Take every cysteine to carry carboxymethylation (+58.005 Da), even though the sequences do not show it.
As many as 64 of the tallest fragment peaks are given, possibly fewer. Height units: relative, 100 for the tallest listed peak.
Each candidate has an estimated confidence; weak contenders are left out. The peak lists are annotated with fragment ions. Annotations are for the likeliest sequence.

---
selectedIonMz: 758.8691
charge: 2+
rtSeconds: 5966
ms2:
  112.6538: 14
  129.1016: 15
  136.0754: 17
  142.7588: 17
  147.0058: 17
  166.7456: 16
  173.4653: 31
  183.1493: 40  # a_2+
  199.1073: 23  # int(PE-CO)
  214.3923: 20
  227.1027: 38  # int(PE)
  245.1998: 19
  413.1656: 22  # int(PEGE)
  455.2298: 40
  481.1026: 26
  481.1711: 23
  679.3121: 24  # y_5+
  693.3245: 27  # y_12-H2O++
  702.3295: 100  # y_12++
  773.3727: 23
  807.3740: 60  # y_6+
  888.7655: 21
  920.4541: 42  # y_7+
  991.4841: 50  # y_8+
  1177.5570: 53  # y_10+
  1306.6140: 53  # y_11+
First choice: LPEGEALQCLTER
Conf.: very strong
Other possibilities: n/a
Mods: only the fixed ones; Monoisotopic mass: 1515.7239 Da; Cleavages seen: 7 of 12

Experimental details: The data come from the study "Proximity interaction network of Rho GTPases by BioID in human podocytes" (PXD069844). The sample was prepared from Homo sapiens. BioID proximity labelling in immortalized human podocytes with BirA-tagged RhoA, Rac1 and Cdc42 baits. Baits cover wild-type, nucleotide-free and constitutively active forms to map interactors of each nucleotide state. Experimental condition: material: immortalized podocytes, streptavidin pulldown. The protease used was trypsin. The mass spectrometer was Orbitrap Fusion.